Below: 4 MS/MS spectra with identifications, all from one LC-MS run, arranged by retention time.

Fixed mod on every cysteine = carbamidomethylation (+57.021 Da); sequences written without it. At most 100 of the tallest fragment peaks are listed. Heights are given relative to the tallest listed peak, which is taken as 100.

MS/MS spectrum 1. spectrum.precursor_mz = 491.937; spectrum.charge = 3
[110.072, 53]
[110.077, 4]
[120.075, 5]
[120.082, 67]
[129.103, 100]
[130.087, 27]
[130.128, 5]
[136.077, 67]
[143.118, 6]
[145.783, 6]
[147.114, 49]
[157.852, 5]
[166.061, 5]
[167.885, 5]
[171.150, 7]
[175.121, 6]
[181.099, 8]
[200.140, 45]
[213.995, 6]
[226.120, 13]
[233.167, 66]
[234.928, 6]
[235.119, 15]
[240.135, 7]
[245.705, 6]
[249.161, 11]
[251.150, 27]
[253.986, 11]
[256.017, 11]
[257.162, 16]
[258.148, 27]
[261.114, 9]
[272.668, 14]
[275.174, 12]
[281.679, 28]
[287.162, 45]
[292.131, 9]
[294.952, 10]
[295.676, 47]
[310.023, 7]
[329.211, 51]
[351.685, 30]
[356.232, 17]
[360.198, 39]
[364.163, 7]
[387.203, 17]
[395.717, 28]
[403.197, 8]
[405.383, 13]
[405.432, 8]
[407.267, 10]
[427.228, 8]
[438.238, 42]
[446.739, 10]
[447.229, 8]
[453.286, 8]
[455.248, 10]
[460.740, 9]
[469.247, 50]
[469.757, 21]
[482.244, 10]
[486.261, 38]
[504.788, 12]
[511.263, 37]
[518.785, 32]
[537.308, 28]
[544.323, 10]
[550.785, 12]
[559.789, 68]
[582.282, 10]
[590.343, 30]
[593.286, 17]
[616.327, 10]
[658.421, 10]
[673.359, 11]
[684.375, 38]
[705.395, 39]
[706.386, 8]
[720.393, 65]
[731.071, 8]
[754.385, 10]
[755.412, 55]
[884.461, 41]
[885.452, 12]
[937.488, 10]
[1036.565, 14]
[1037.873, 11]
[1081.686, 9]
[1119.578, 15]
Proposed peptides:
#1 KNIPHEAFVYQK (0.99)
Formula: C69H104N18O18
Intensity explained: 63%
Protein match: 4'-phosphopantetheine phosphatase (PANK4, Q9NVE7)
Peak annotations: 110.07 [H immonium] | 120.08 [F immonium] | 129.10 [y(1)-H2O] | 130.09 [y(1)-NH3] | 136.08 [Y immonium] | 147.11 [y(1)] | 226.12 [b(2)-NH3] | 235.12 [internal PH] | 257.16 [y(2)-H2O] | 258.15 [y(2)-NH3] | 275.17 [y(2)] | 287.16 [b(5)-NH3^2] | 292.13 [internal YQ] | 295.68 [b(5)^2] | 351.69 [b(6)-NH3^2] | 356.23 [b(3)] | 360.20 [b(6)^2] | 364.16 [internal PHE] | 387.20 [b(7)-NH3^2] | 395.72 [b(7)^2] | 438.24 [y(3)] | 447.23 [internal EAFV] | 453.29 [b(4)] | 460.74 [b(8)-NH3^2] | 469.25 [b(8)^2] | 486.26 [prec-NH3^3] | 511.26 [y(8)^2] | 518.79 [b(9)^2] | 537.31 [y(4)] | 550.79 [y(9)-H2O^2] | 559.79 [y(9)^2] | 590.34 [b(5)] | 616.33 [y(10)^2] | 673.36 [y(11)^2] | 684.38 [y(5)] | 755.41 [y(6)] | 884.46 [y(7)] | 937.49 [b(8)] | 1036.57 [b(9)]

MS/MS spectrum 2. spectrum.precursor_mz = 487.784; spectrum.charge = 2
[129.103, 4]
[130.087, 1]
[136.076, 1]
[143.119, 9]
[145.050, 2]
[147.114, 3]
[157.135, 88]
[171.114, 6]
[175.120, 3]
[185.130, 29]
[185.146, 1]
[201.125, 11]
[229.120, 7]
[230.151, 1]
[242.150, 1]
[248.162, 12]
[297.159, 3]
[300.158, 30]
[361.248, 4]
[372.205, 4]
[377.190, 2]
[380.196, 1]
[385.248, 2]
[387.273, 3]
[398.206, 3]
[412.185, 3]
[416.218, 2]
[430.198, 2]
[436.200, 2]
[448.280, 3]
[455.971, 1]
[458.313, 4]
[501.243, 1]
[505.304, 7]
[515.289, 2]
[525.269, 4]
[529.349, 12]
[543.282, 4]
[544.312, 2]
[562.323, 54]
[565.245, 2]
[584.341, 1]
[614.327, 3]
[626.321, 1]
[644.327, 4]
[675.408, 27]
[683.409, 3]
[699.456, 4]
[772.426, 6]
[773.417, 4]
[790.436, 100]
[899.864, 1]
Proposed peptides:
#1 AIDIGGSLTK (0.99)
Formula: C42H75N11O15
Intensity explained: 83%
Protein match: 4'-phosphopantetheine phosphatase (PANK4, Q9NVE7)
Peak annotations: 129.10 [y(1)-H2O] | 130.09 [y(1)-NH3] | 143.12 [internal IG-CO] | 147.11 [y(1)] | 157.14 [a(2)] | 171.11 [internal IG] | 185.13 [b(2)] | 201.13 [internal SL] | 229.12 [internal ID] | 230.15 [y(2)-H2O] | 248.16 [y(2)] | 300.16 [b(3)] | 361.25 [y(3)] | 448.28 [y(4)] | 505.30 [y(5)] | 544.31 [y(6)-H2O] | 562.32 [y(6)] | 675.41 [y(7)] | 772.43 [y(8)-H2O] | 773.42 [y(8)-NH3] | 790.44 [y(8)]

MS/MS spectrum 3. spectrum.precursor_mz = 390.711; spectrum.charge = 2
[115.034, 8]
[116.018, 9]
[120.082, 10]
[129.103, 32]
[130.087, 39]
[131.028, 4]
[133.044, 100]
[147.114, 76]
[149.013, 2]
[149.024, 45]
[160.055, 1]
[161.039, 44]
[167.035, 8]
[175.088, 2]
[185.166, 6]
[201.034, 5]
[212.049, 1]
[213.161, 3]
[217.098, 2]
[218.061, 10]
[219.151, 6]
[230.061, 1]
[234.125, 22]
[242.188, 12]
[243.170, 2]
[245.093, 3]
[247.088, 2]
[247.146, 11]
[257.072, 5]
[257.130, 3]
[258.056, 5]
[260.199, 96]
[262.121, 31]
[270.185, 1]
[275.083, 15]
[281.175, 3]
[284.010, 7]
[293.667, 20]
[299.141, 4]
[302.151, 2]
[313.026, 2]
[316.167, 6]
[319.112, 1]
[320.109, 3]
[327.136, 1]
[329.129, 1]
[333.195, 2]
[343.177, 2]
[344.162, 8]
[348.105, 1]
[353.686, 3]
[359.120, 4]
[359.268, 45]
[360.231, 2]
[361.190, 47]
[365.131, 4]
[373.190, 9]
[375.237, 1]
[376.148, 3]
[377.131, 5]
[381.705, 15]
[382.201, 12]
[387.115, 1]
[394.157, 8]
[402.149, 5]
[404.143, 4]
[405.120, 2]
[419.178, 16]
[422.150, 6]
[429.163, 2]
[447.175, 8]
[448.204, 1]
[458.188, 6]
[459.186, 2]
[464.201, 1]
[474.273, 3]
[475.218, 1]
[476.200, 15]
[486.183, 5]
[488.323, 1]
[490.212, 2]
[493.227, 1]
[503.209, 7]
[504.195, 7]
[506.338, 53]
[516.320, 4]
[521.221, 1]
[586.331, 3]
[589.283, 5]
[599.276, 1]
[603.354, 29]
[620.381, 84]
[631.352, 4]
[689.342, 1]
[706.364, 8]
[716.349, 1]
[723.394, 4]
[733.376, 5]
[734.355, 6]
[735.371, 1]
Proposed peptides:
#1 CNFVLK (0.98)
Formula: C35H57N9O9S
Intensity explained: 70%
Protein match: 4'-phosphopantetheine phosphatase (PANK4, Q9NVE7)
Peak annotations: 120.08 [F immonium] | 129.10 [y(1)-H2O] | 130.09 [y(1)-NH3] | 133.04 [a(1)] | 147.11 [y(1)] | 185.17 [internal VL-CO] | 213.16 [internal VL] | 219.15 [internal FV-CO] | 234.13 [internal NF-CO] | 242.19 [y(2)-H2O] | 243.17 [y(2)-NH3] | 247.09 [a(2)] | 247.15 [internal FV] | 257.07 [b(2)-H2O] | 258.06 [b(2)-NH3] | 260.20 [y(2)] | 262.12 [internal NF] | 275.08 [b(2)] | 359.27 [y(3)] | 360.23 [internal FVL] | 361.19 [internal NFV] | 381.71 [prec-H2O^2] | 382.20 [prec-NH3^2] | 394.16 [a(3)] | 404.14 [b(3)-H2O] | 422.15 [b(3)] | 474.27 [internal NFVL] | 493.23 [a(4)] | 503.21 [b(4)-H2O] | 504.20 [b(4)-NH3] | 506.34 [y(4)] | 521.22 [b(4)] | 603.35 [y(5)-NH3] | 620.38 [y(5)]

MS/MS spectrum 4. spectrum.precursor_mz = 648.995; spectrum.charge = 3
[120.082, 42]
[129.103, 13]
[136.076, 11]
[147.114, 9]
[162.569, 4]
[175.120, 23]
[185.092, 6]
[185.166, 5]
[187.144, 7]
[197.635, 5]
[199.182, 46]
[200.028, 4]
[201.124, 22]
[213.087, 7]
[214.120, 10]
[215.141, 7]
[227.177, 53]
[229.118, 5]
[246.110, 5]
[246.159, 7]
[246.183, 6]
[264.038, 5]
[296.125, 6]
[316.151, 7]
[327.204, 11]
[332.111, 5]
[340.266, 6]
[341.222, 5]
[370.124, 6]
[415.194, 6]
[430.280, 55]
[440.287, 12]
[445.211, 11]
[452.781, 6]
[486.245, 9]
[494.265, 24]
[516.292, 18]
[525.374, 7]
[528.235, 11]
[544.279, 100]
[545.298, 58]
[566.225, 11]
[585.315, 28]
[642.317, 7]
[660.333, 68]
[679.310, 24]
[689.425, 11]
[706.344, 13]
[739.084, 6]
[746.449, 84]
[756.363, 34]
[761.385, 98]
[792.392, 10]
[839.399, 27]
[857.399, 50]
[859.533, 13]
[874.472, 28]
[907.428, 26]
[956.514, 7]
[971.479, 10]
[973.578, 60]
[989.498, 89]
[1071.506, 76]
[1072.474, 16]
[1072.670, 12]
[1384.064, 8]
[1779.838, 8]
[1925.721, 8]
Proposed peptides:
#1 PPSYVPDTVDLTDDALAR (0.99)
Formula: C85H133N21O31
Intensity explained: 52%
Protein match: 4'-phosphopantetheine phosphatase (PANK4, Q9NVE7)
Peak annotations: 136.08 [Y immonium] | 175.12 [y(1)] | 185.09 [internal PS] | 187.14 [internal LT-CO] | 201.12 [internal TV] | 213.09 [internal PD] | 215.14 [internal LT] | 229.12 [internal DL] | 246.16 [y(2)] | 316.15 [internal DTV] | 332.11 [internal TDD] | 430.28 [y(4)] | 445.21 [b(4)] | 486.25 [y(9)-H2O^2] | 528.24 [internal PDTVD] | 544.28 [b(5)] | 642.32 [y(6)-H2O] | 660.33 [y(6)] | 756.36 [b(7)] | 761.39 [y(7)] | 839.40 [b(8)-H2O] | 857.40 [b(8)] | 874.47 [y(8)] | 971.48 [y(9)-H2O] | 989.50 [y(9)] | 1071.51 [b(10)]

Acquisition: The sample was taken from Homo sapiens. Precursors were fragmented using HCD.